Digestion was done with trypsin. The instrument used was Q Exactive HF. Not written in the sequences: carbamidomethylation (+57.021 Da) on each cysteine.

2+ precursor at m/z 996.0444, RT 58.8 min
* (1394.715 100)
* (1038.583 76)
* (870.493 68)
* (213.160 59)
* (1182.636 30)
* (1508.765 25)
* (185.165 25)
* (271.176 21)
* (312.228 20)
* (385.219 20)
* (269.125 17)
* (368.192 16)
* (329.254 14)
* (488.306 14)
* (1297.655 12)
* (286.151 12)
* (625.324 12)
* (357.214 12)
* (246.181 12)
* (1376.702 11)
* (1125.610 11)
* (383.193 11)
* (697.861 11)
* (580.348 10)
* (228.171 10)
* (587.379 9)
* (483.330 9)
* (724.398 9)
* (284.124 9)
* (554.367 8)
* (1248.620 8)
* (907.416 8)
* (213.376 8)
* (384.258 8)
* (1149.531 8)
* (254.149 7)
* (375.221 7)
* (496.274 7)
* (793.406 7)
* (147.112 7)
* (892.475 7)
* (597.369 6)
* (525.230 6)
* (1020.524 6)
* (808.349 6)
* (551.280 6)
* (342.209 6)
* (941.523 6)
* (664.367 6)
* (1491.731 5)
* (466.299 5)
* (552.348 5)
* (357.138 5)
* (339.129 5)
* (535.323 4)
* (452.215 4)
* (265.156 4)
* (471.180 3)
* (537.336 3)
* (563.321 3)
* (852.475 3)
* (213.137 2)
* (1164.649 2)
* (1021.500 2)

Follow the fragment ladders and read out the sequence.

The precursor is at m/z 996.0444, its charge is 2+, and its neutral mass is 1990.074 Da.

The y series goes from the C-terminus, and its starting value is water plus a proton (19.018):
y1 147.112: +128.094 = K
y2 246.181: +99.069 = V
y3 375.221: +129.040 = E
y4 488.306: +113.085 = L/I
y5 587.379: +99.073 = V
y 870.493: +283.114 = a gap, perhaps P + W
y 941.523: +71.030 = A
y 1038.583: +97.060 = P
y 1125.610: +87.027 = S
y 1182.636: +57.026 = G
y 1297.655: +115.019 = D
y 1394.715: +97.060 = P
y 1508.765: +114.050 = N
Subtract the last y ion from the whole peptide (MH+): 482.32 = a gap, not read here

Start at 1.007 (a proton) and follow the b series from the N-terminus:
b2 213.160: +212.153 = a gap, perhaps L/I + V
b3 312.228: +99.068 = V
b4 483.330: +171.102 = K(+43.01)
b5 597.369: +114.039 = N

Sequence with mass gaps: (212.153 Da)VK[Carbamyl]NPDGSPA(283.114 Da)VLEVK. Any L could be I.

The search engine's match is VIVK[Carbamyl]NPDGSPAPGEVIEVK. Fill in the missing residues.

212.153 Da is VI, whose residues add up to 212.152.
283.114 Da is PGE, whose residues add up to 283.117.
The whole peptide comes to 1990.074 Da, against 1990.074 measured.

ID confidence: 90%
Ions assigned: 147.112 y(1)+; 185.165 a(2)+; 213.160 b(2)+; 228.171 y(2)-H2O+; 246.181 y(2)+; 271.176 int(VK[Carbamyl]); 284.124 int(PGE); 286.151 int(K[Carbamyl]N); 312.228 b(3)+; 357.138 int(PDGS); 357.214 y(3)-H2O+; 375.221 y(3)+; 383.193 int(PGEV); 384.258 int(IVK[Carbamyl]); 385.219 int(VK[Carbamyl]N); 452.215 int(PAPGE); 466.299 b(4)-NH3+; 483.330 b(4)+; 488.306 y(4)+; 496.274 int(PGEVI); 525.230 int(PDGSPA); 551.280 int(PAPGEV); 580.348 b(5)-NH3+; 587.379 y(5)+; 597.369 b(5)+; 697.861 y(14)++; 852.475 y(8)-H2O+; 870.493 y(8)+; 941.523 y(9)+; 1038.583 y(10)+; 1125.610 y(11)+; 1182.636 y(12)+; 1297.655 y(13)+; 1376.702 y(14)-H2O+; 1394.715 y(14)+; 1491.731 y(15)-NH3+; 1508.765 y(15)+